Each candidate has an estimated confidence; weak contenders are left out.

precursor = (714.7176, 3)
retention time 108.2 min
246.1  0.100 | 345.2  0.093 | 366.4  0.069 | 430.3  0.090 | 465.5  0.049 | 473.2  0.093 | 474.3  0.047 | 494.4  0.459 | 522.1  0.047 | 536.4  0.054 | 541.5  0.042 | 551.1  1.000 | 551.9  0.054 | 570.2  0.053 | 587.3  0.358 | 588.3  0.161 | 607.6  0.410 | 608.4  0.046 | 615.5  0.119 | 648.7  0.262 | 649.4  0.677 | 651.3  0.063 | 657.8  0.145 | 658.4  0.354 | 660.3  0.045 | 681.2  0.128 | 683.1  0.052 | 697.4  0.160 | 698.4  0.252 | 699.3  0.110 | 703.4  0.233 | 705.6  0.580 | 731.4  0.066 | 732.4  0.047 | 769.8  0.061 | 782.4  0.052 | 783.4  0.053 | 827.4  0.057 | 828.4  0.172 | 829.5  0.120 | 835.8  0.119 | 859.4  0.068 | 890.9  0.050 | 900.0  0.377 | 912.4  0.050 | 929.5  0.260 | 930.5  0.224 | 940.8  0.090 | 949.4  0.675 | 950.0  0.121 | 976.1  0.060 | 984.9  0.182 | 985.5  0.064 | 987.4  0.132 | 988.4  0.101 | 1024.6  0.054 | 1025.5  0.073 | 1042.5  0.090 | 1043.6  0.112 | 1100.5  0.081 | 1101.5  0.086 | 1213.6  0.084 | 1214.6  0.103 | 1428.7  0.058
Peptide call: [TMT6plex]-EDEGAQQLLTLQNQVAR
Match probability: 99%
Modifications: a TMT 6/10/11-plex tag on the N-terminus | Theoretical neutral mass: 2141.1279 Da | Precursor error: +1.4 ppm | Intensity explained: 68% | Cleavages seen: 12 of 16 | Source protein: Kinesin-like protein KIF7 (KIF7, Q2M1P5) | Residues whose order the peaks leave open: E1-G4, L11-Q12
Matched peaks:
246.1 y2+
345.2 y3+
430.3 b6++
465.5 y8++
473.2 y4+
494.4 b7++
522.1 y9++
551.1 b8++
570.2 y5-NH3+
587.3 y5+
588.3 y5+ isotope
607.6 b9++
648.7 b10-H2O++
657.8 b10++
660.3 b4+
697.4 y6-H2O+ or y12-H2O++
698.4 y6-NH3+
699.3 y6-NH3+ isotope
705.6 b11-H2O++
731.4 b5+
828.4 y7+
835.8 b13++
859.4 b6+
900.0 b14++
912.4 y8-NH3+
929.5 y8+
949.4 b15++
984.9 b16++
987.4 b7+
988.4 b7+ isotope
1024.6 y9-H2O+
1025.5 y9-NH3+
1042.5 y9+
1100.5 b8+
1213.6 b9+

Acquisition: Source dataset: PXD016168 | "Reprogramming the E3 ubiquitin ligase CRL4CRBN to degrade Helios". Derived from Homo sapiens. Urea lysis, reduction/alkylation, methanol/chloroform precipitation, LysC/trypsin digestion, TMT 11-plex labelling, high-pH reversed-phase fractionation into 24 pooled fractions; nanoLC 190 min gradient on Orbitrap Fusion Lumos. Experimental condition: run type: fraction series; strain: Jurkat; material: cells; health: T-cell acute lymphoblastic leukemia cell line; time: 4 hours; tmt channels: vehicle (DMSO) x3, ALV1 1 µM, ALV2 1 µM; fraction: 5. Enzymatic digestion was performed using trypsin. Spectra were recorded on Orbitrap Fusion Lumos using CID fragmentation. Low-resolution MS/MS; allow 0.5 m/z on fragment masses.